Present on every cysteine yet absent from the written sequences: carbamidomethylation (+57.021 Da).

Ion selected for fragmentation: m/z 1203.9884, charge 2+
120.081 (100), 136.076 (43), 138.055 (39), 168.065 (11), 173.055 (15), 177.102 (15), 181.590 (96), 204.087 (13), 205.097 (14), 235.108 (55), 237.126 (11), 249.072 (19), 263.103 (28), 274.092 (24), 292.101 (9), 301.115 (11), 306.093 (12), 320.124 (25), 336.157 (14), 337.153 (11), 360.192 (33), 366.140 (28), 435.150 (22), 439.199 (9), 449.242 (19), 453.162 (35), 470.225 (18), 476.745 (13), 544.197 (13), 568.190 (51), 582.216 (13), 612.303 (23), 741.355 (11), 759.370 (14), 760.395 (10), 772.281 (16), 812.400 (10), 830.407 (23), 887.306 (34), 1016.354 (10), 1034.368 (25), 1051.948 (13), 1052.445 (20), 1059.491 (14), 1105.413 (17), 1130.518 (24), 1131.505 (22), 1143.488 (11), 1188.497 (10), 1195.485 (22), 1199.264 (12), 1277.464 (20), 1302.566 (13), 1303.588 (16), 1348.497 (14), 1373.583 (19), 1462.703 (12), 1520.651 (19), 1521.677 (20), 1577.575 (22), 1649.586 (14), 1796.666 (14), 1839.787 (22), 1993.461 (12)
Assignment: LTYAYFAGGDAGDAFDGFDFGDD
Match probability: 0.99
Alternatives: nothing close
Mods: none
Chemical formula: C110H139N23O39
Theoretical neutral mass: 2405.9601 Da
Share of listed intensity explained: 61%
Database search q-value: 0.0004
Source protein: Fibrinogen gamma chain (FGG, P02679)
Measured neutral mass: 2405.962 Da
Peptide ends: one end was not made by the enzyme
Peak annotations: immonium F 120.081, immonium Y 136.076, int. GD 173.055, int. GF-CO 177.102, int. GF 205.097, int. YA 235.108, y2+ 249.072, int. FD 263.103, int. AGGD 301.115, y3+ 306.093, int. FDG 320.124, int. TYA 336.157, b3-H2O+ 360.192, y4-H2O+ 435.150, int. YFAG 439.199, b4+ 449.242, y4+ 453.162, y5+ 568.190, b5+ 612.303, b6-H2O+ 741.355, b6+ 759.370, y7+ 772.281, b7-H2O+ 812.400, b7+ 830.407, y8+ 887.306, y9-H2O+ 1016.354, y9+ 1034.368, y10+ 1105.413, b11+ 1130.518, p-NH3++ 1195.485, y12+ 1277.464, b13+ 1302.566, y13+ 1348.497, y16+ 1577.575, b18+ 1839.787

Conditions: Taxon: Homo sapiens. Recorded for this sample: material: sural nerve tissue, fresh frozen; extract: 8 M urea, Bioruptor sonication. The peptides come from proteins digested with trypsin. Spectra from Orbitrap Eclipse, fragmentation method HCD.